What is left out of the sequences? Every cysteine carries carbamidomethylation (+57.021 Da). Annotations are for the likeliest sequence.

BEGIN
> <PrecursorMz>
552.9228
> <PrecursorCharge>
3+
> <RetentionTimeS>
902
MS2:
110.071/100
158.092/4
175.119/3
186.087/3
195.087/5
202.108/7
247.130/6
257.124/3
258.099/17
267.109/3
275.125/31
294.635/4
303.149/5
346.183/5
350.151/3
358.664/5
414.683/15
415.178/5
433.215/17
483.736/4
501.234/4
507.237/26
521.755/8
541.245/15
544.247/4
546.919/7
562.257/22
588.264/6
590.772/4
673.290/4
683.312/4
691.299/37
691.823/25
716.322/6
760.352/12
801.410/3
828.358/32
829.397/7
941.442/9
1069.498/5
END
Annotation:
- 175.119: y1 +R
- 346.183: y4 +GGG
- 433.215: y5 +S
- 562.257: y6 +E
- 691.299: y7 +E
- 828.358: y8 +H
- 414.683: y8^2+
- 941.442: y9 +L
- 1069.498: y10 +Q
- 691.823: y13^2+ +GQQ
- 760.352: y14^2+ +H
- 507.237: y14^3+
- 275.125: b2 +HH
- 588.264: b5 +GQQ
- 294.635: b5^2+
- 716.322: b6 +Q
- 358.664: b6^2+
- 483.736: b8^2+ +LH
- 158.092: y1-NH3
- 544.247: y6-H2O
- 673.290: y7-H2O
- 590.772: y11-NH3^2+
- 683.312: y13-NH3^2+
- 350.151: b6-NH3^2+
- 247.130: a2
- 546.919: precursor-H2O^3+
- 186.087: internal GQ
- 195.087: internal HG
- 257.124: internal QQ
- 267.109: internal HE
- 110.071: imm. H
Candidate sequences:
1. HHGQQQLHEESGGGR (0.99)
Mass error: -2.8 ppm
Matched intensity: 85%

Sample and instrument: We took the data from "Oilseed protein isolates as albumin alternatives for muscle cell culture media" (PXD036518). Conditions of this sample: organism: Brassica napus; material: rapeseed protein isolate; extract: alkaline extraction, acid precipitation, soluble at pH 7.2, ultrafiltration 3 kDa. Proteolytic enzyme: trypsin. MS2 spectra: HCD, acquired on Orbitrap Exploris 480.